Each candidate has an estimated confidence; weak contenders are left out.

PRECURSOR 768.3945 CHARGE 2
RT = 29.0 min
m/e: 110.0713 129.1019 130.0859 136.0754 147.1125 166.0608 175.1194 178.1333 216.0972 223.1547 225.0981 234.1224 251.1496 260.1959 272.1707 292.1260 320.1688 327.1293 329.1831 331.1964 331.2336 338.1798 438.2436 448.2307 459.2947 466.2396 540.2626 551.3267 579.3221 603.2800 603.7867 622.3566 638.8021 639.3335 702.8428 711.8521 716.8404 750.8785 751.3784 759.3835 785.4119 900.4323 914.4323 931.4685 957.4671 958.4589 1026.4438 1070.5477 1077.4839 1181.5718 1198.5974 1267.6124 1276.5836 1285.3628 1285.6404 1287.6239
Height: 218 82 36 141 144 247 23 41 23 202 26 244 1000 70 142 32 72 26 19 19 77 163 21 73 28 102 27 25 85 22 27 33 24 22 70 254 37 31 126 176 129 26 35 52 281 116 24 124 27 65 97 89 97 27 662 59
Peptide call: LHSQLGDYYQAIK - 0.99
Molecular formula: C70H106N18O21
Calculated mass: 1534.7780 Da
Backbone bonds with an ion: 12 of 12
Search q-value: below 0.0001
Protein match: Eukaryotic translation initiation factor 3 subunit L (NEZAVI_LOCUS8420, A0A9P0HB90)
Residues: 249-261
Protein's organism: Nezara viridula
Residues the ladder does not order: none
Matched peaks: 110.0713 -> imm(H) | 129.1019 -> y1-H2O | 130.0859 -> y1-NH3 | 136.0754 -> imm(Y) | 147.1125 -> y1 | 216.0972 -> int(SQ) | 223.1547 -> a2 | 225.0981 -> int(HS) | 251.1496 -> b2 | 260.1959 -> y2 | 292.1260 -> int(YQ) | 320.1688 -> b3-H2O | 329.1831 -> int(SQL) | 331.2336 -> y3 | 338.1798 -> b3 | 438.2436 -> a4 | 448.2307 -> b4-H2O | 459.2947 -> y4 | 466.2396 -> b4 | 551.3267 -> a5 | 579.3221 -> b5 | 603.2800 -> b10 2+ | 603.7867 -> b10 2+ 13C | 622.3566 -> y5 | 638.8021 -> b11 2+ | 702.8428 -> y12-H2O 2+ | 711.8521 -> y12 2+ | 751.3784 -> b7 | 759.3835 -> p-H2O 2+ | 785.4119 -> y6 | 900.4323 -> y7 | 914.4323 -> b8 | 957.4671 -> y8 | 1070.5477 -> y9 | 1077.4839 -> b9 | 1181.5718 -> y10-NH3 | 1198.5974 -> y10 | 1267.6124 -> y11-H2O | 1276.5836 -> b11 | 1285.6404 -> y11

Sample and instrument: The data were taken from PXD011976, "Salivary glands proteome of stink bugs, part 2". Material from Nezara viridula was analysed. The sample: material: salivary glands; sex and stage: mature female; extract: soluble protein extract, trypsin digest. The digest was prepared with trypsin. Measurements were performed with Q Exactive Plus as the instrument.